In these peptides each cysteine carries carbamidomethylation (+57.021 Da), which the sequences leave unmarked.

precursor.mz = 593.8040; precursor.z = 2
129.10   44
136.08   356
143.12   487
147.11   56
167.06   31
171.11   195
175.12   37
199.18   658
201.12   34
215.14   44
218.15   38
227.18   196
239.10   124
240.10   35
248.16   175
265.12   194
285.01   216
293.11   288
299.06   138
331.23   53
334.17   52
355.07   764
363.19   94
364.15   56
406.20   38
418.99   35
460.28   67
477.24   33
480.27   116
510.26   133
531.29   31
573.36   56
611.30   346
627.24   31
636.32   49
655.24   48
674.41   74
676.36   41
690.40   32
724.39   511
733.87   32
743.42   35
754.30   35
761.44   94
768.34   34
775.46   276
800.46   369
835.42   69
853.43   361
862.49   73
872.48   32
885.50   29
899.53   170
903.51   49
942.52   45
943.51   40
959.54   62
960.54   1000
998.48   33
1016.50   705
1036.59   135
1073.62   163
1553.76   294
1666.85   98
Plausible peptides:
  AVYEITFDTK 0.99
Modifications: none; Formula: C55H83N11O18; Precursor mass error: +1.4 ppm; Matched intensity: 37%; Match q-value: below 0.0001; Neutral mass: 1185.593 Da; Order not shown by the fragments: A1-V2
Labelled peaks: 1016.50 -> y8 | 724.39 -> y6 | 143.12 -> a2 | 853.43 -> y7 | 136.08 -> immonium Y | 611.30 -> y5 | 171.11 -> b2 | 248.16 -> y2 | 510.26 -> y4 | 363.19 -> y3 | 835.42 -> y7-H2O | 364.15 -> int TFD | 147.11 -> y1 | 334.17 -> b3 | 129.10 -> y1-H2O | 406.20 -> int YEI | 477.24 -> int ITFD | 998.48 -> y8-H2O

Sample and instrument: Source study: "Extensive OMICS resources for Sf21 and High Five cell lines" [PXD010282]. Species in the dataset: Spodoptera frugiperda and Trichoplusia ni. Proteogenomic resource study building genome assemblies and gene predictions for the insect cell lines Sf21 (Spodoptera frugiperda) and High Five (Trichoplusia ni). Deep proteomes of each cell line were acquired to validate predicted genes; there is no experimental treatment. The sample: strain: High Five; material: cells; extract: tryptic peptides, high pH reversed-phase prefractionated; method: MaxQuant Andromeda peak list, HCD FTMS. Peptides were generated by digestion with trypsin. The peak lists were processed by MaxQuant, which moves fragments of known charge to their 1+ m/z.